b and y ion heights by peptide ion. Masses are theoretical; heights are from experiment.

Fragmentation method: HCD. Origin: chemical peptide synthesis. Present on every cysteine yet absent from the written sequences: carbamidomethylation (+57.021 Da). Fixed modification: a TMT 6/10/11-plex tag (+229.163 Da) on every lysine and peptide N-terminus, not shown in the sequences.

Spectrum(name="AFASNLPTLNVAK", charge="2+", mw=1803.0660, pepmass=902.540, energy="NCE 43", mz_array=[301.207, 376.276, 447.313, 448.276, 519.313, 546.381, 606.345, 643.388, 660.424, 720.388, 773.508, 833.472, 874.556, 971.609, 1031.572, 1084.693, 1144.656, 1258.699, 1285.768, 1356.805], intensity_array=[850, 550, 540, 670, 450, 160, 460, 50, 210, 1000, 100, 340, 40, 280, 60, 40, 20, 40, 10, 20], ann=["b1", "y1", "y2", "b2", "b3", "y3", "b4", "y10++", "y4", "b5", "y5", "b6", "y6", "y7", "b8", "y8", "b9", "b10", "y10", "y11"])

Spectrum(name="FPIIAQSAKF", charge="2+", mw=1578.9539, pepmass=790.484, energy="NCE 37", mz_array=[377.239, 474.291, 523.344, 587.375, 594.381, 602.369, 681.413, 700.460, 707.945, 771.497, 809.472, 880.509, 899.555, 986.587, 993.593, 1057.624, 1106.677, 1203.730], intensity_array=[1000, 130, 250, 300, 180, 40, 340, 230, 120, 130, 220, 440, 90, 50, 240, 50, 60, 690], ann=["b1", "b2", "y2", "b3", "y3", "y9++", "y4", "b4", "b9++", "b5", "y5", "y6", "b6", "b7", "y7", "b8", "y8", "y9"])

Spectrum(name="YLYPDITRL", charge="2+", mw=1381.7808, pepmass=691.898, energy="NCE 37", mz_array=[132.102, 288.203, 389.251, 393.234, 502.335, 506.318, 617.362, 626.350, 669.381, 714.414, 877.478, 881.461, 990.562, 994.545, 1095.592], intensity_array=[10, 70, 540, 800, 1000, 630, 30, 120, 560, 220, 170, 580, 160, 70, 40], ann=["y1", "y2", "y3", "b1", "y4", "b2", "y5", "b8++", "b3", "y6", "y7", "b5", "y8", "b6", "b7"])

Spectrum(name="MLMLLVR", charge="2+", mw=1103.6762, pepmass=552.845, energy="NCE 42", mz_array=[175.119, 274.187, 361.211, 387.271, 474.295, 500.355, 605.335, 631.396, 718.419, 744.480, 831.503], intensity_array=[1000, 90, 300, 70, 460, 60, 960, 90, 830, 170, 270], ann=["y1", "y2", "b1", "y3", "b2", "y4", "b3", "y5", "b4", "y6", "b5"])

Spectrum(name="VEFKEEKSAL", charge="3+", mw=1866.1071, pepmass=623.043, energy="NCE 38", mz_array=[132.102, 203.139, 290.171, 329.239, 458.281, 481.807, 546.329, 605.350, 610.850, 631.890, 647.429, 705.424, 769.945, 776.472, 832.995, 905.514, 1091.650, 1220.693], intensity_array=[40, 30, 10, 1000, 800, 290, 790, 140, 480, 190, 380, 470, 710, 350, 40, 160, 30, 20], ann=["y1", "y2", "y3", "b1", "b2", "b4++", "b5++", "b3", "b6++", "y7++", "y4", "y8++", "y9++", "y5", "b8++", "y6", "b5", "b6"])

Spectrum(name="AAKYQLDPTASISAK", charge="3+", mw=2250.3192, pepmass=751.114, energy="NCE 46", mz_array=[301.207, 365.255, 372.244, 376.276, 446.786, 447.313, 510.816, 534.345, 567.358, 616.358, 624.871, 647.429, 723.922, 729.502, 734.461, 805.498, 892.566, 906.546, 1003.599, 1020.624, 1118.625, 1231.710, 1248.735], intensity_array=[440, 270, 310, 640, 290, 480, 670, 820, 140, 90, 1000, 200, 50, 180, 290, 150, 90, 70, 190, 130, 30, 30, 90], ann=["b1", "b3++", "b2", "y1", "b4++", "y2", "b5++", "y3", "b6++", "y10++", "b7++", "y4", "b9++", "b3", "y5", "y6", "b4", "y7", "y8", "b5", "y9", "y10", "b7"])

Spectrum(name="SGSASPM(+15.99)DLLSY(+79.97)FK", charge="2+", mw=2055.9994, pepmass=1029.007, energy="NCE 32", mz_array=[317.202, 374.224, 376.276, 461.256, 523.344, 532.293, 619.325, 716.378, 719.848, 766.374, 853.406, 863.413, 966.490, 978.440, 1079.574, 1091.524, 1194.601, 1204.608, 1291.640, 1438.689, 1525.721, 1681.738, 1740.812], intensity_array=[200, 110, 590, 250, 310, 490, 1000, 40, 60, 240, 480, 50, 300, 450, 620, 130, 110, 130, 50, 200, 50, 40, 30], ann=["b1", "b2", "y1", "b3", "y2", "b4", "b5", "b6", "y9++", "y3", "y4", "b7", "y5", "b8", "y6", "b9", "y7", "b10", "b11", "y9", "y10", "b13", "y13"])

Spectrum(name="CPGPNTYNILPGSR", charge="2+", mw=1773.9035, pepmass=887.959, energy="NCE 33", mz_array=[175.119, 319.172, 390.201, 416.225, 487.254, 529.309, 544.275, 616.325, 642.393, 693.362, 755.371, 756.436, 919.500, 1019.482, 1020.547, 1133.525, 1231.643, 1246.609, 1288.664, 1359.693, 1385.717, 1600.799], intensity_array=[110, 20, 1000, 420, 20, 90, 90, 30, 50, 200, 50, 60, 50, 20, 60, 100, 60, 80, 50, 90, 530, 20], ann=["y1", "y3", "b1", "y4", "b2", "y5", "b3", "y11++", "y6", "y13++", "b5", "y7", "y8", "b7", "y9", "b8", "y11", "b9", "y12", "b10", "y13", "b13"])

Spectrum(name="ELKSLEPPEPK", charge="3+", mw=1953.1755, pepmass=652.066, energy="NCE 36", mz_array=[237.168, 350.216, 359.213, 376.276, 398.742, 415.281, 458.797, 472.297, 473.328, 515.339, 579.860, 602.371, 628.387, 676.913, 699.424, 741.434, 741.950, 796.477, 798.492, 829.555, 916.587, 925.519, 1029.671, 1038.603, 1125.635, 1158.714, 1255.766, 1481.862, 1482.893], intensity_array=[30, 80, 80, 80, 490, 60, 170, 40, 780, 290, 1000, 80, 270, 10, 310, 140, 110, 670, 70, 50, 50, 40, 90, 10, 30, 360, 10, 40, 20], ann=["y2++", "y4++", "b1", "y1", "y5++", "b3++", "b4++", "b2", "y2", "b5++", "b6++", "y3", "b7++", "b8++", "y4", "b9++", "y9++", "y5", "y10++", "b3", "b4", "y6", "b5", "y7", "y8", "b6", "b7", "b9", "y9"])

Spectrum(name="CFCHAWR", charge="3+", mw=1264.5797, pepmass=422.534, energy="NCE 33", mz_array=[175.119, 285.151, 361.198, 365.166, 390.201, 417.683, 432.235, 438.700, 453.202, 537.269, 569.294, 697.300, 729.325, 876.393], intensity_array=[300, 280, 410, 40, 620, 190, 1000, 20, 60, 370, 380, 330, 70, 40], ann=["y1", "y4++", "y2", "y5++", "b1", "b4++", "y3", "y6++", "b5++", "b2", "y4", "b3", "y5", "y6"])

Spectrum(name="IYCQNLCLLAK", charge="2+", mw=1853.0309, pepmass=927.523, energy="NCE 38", mz_array=[343.254, 376.276, 447.313, 506.318, 560.397, 666.348, 673.481, 794.407, 833.512, 908.450, 1021.534, 1060.639, 1181.564, 1294.649, 1348.728, 1511.791], intensity_array=[1000, 720, 710, 460, 400, 340, 390, 370, 420, 560, 380, 160, 400, 220, 210, 270], ann=["b1", "y1", "y2", "b2", "y3", "b3", "y4", "b4", "y5", "b5", "b6", "y7", "b7", "b8", "y9", "y10"])

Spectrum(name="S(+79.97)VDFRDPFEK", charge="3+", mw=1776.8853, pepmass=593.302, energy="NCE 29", mz_array=[375.223, 376.276, 397.169, 457.720, 505.318, 510.787, 515.234, 584.322, 611.264, 641.835, 652.387, 691.369, 749.440, 864.466], intensity_array=[20, 50, 30, 50, 20, 20, 150, 1000, 230, 20, 10, 20, 110, 20], ann=["y4++", "y1", "b1", "b5++", "y2", "y6++", "b6++", "y7++", "b3", "y8++", "y3", "y9++", "y4", "y5"])

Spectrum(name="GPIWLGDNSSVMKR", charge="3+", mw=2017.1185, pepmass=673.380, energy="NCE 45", mz_array=[175.119, 266.692, 287.192, 332.212, 381.747, 384.244, 425.263, 468.779, 497.328, 525.800, 532.377, 611.824, 663.417, 668.366, 683.408, 761.406, 762.486, 796.492, 849.518, 853.513, 936.550, 968.540, 1050.593, 1082.583, 1165.620, 1222.641, 1256.647, 1335.725, 1521.805], intensity_array=[690, 20, 670, 20, 30, 190, 40, 40, 1000, 190, 40, 40, 60, 40, 480, 50, 30, 100, 30, 40, 50, 90, 110, 20, 20, 110, 20, 60, 20], ann=["y1", "y2++", "b1", "y3++", "y4++", "b2", "y5++", "y6++", "b3", "y7++", "y2", "y9++", "y3", "y10++", "b4", "y11++", "y4", "b5", "y5", "b6", "y6", "b7", "y7", "b8", "y8", "y9", "b10", "y10", "y11"])

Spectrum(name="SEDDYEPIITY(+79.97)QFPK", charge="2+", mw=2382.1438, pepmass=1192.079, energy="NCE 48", mz_array=[317.202, 376.276, 446.245, 473.328, 561.272, 620.397, 676.299, 839.362, 968.405, 1065.457, 1178.542], intensity_array=[230, 290, 150, 500, 350, 50, 1000, 210, 350, 110, 40], ann=["b1", "y1", "b2", "y2", "b3", "y3", "b4", "b5", "b6", "b7", "b8"])